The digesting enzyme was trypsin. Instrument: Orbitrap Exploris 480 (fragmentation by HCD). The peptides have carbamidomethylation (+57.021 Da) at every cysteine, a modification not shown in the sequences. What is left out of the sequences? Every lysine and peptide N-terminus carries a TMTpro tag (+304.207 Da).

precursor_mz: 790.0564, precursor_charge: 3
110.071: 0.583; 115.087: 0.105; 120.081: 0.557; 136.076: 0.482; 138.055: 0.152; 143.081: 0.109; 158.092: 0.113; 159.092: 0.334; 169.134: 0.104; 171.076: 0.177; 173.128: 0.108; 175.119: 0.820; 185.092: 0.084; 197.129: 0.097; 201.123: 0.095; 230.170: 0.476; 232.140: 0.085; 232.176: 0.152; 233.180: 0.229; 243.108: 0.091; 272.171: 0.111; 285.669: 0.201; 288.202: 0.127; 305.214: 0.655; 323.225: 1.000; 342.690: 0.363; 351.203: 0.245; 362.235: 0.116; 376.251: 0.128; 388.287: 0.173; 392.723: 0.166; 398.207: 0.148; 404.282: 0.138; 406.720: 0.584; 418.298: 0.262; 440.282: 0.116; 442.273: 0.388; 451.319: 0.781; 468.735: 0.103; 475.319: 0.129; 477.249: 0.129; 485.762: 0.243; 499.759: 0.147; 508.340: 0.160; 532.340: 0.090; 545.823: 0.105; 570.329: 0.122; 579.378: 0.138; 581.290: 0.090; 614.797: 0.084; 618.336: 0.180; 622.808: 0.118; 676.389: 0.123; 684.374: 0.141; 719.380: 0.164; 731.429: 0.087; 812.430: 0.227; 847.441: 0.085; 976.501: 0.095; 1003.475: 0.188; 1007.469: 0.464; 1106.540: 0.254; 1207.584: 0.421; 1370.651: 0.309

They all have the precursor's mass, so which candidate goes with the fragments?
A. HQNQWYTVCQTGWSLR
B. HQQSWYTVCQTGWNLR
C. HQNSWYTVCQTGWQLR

It is A, HQNQWYTVCQTGWSLR.

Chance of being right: 99%
Ion assignments:
110.071  H immonium
136.076  Y immonium
158.092  y_1-NH3
159.092  W immonium
173.128  int. TV-CO
175.119  y_1
201.123  int. TV
243.108  int. QN
285.669  b_2^2+
288.202  y_2
305.214  tag ion
342.690  b_3^2+
398.207  b_4-NH3^2+
406.720  b_4^2+
442.273  b_1
499.759  b_5^2+
570.329  b_2
581.290  b_6^2+
618.336  y_5
622.808  b_7-H2O^2+
684.374  b_3
719.380  y_6
812.430  b_4
847.441  y_7
1007.469  y_8
1106.540  y_9
1207.584  y_10
1370.651  y_11